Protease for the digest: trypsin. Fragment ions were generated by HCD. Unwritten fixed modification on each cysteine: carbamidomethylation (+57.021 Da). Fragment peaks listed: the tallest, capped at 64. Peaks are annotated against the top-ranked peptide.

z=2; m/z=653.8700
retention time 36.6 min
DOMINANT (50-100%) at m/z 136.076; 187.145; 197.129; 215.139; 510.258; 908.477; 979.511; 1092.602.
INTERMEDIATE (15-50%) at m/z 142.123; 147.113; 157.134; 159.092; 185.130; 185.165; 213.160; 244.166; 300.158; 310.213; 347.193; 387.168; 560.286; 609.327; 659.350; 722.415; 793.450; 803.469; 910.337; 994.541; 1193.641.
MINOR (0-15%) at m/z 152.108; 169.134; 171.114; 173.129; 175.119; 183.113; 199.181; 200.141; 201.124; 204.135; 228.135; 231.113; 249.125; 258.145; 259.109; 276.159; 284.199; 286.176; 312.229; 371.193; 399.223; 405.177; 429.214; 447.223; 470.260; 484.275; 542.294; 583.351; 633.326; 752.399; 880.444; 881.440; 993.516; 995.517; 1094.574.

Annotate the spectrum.
147.113 y1
276.159 y2
347.193 y3
510.258 y4
609.327 y5
722.415 y6
793.450 y7
908.477 y8
979.511 y9
1092.602 y10
1193.641 y11
215.139 b2
258.145 y2-H2O
197.129 b2-H2O
310.213 b3-H2O
187.145 a2
157.134 int(LA-CO)
185.130 int(LA)
185.165 int(LV-CO)
213.160 int(LV)
284.199 int(ALV)
286.176 int(TLA)
300.158 int(LAD)
371.193 int(LADA)
399.223 int(DALV)
136.076 imm Y

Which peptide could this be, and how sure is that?
LTLADALVYAEK 0.99